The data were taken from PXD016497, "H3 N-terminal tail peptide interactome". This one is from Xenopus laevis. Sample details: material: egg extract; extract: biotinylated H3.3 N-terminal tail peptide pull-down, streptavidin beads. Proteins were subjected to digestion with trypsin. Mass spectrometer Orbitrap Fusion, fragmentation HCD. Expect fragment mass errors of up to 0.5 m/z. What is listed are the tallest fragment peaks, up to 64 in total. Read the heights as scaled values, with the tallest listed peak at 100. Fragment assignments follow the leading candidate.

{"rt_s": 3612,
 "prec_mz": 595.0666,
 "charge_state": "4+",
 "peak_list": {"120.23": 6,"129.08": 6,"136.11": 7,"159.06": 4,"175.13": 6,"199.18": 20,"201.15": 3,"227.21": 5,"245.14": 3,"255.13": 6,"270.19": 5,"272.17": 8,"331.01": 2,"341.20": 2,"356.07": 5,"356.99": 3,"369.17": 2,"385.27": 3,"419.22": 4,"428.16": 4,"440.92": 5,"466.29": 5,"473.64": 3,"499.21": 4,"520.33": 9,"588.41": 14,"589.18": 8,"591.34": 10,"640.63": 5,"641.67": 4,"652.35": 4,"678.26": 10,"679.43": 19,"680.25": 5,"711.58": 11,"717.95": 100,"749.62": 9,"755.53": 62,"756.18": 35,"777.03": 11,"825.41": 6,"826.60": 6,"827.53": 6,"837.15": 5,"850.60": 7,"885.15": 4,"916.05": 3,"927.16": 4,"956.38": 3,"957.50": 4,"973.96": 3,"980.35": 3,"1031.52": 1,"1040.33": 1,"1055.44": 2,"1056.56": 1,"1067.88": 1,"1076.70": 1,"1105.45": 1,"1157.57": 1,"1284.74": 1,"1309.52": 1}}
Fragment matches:
- y18^3+, 717.95
- y19^3+, 755.53
- a2, 199.18
- y17^3+, 679.43
- b13^2+, 777.03
- b12^2+, 711.58
- y5, 591.34
- y6, 678.26
- y4, 520.33
- y2, 272.17
- b14^2+, 850.60
- y1, 175.13
- Imm-F, 120.23
- y7, 825.41
- y2-NH3, 255.13
- b2, 227.21
- y3, 419.22
- y8, 956.38
Putative peptide: IIDNIRPDRQTVMFSATFPR
Estimated probability: 0.99
PTMs: none
Molecular formula: C105H169N31O30S
Precursor mass error: +0.0 ppm
Cleavages seen: 11 of 19
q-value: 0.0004
Measured neutral mass: 2376.237 Da